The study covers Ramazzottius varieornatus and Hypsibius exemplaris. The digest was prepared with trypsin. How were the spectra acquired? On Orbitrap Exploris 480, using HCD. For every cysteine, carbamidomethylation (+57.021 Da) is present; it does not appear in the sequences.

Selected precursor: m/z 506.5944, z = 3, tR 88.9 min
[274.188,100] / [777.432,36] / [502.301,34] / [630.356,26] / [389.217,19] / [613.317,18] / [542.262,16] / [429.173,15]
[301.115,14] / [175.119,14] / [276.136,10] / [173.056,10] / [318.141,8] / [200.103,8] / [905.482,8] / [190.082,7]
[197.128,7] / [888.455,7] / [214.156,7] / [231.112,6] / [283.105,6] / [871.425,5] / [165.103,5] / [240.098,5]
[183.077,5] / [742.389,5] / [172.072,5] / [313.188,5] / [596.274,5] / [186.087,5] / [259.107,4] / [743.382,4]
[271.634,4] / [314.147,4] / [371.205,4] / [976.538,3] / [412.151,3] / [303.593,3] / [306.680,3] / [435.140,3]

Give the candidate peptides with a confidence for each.
- DGQQLAQFQLDVR (firm)

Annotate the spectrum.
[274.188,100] y2+ / [777.432,36] y6+ / [502.301,34] y4+ / [630.356,26] y5+ / [389.217,19] y3+ / [613.317,18] ? / [542.262,16] b5+ / [429.173,15] b4+
[301.115,14] b3+ / [175.119,14] y1+ / [276.136,10] internal-QF / [173.056,10] b2+ / [318.141,8] ? / [200.103,8] internal-AQ / [905.482,8] y7+ / [190.082,7] ?
[197.128,7] ? / [888.455,7] y7-NH3+ / [214.156,7] ? / [231.112,6] ? / [283.105,6] b3-H2O+ / [871.425,5] ? / [165.103,5] ? / [240.098,5] ?
[183.077,5] ? / [742.389,5] ? / [172.072,5] ? / [313.188,5] internal-QLA / [596.274,5] b6-NH3+ / [186.087,5] internal-GQ / [259.107,4] ? / [743.382,4] ?
[271.634,4] ? / [314.147,4] internal-GQQ / [371.205,4] y3-H2O+ / [976.538,3] y8+ / [412.151,3] b4-NH3+ / [303.593,3] ? / [306.680,3] y5-H2O++ / [435.140,3] ?

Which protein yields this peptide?
HSP20-3 (RvY_03967-1, A0A1D1UZ79, Ramazzottius varieornatus), residues 83 to 95.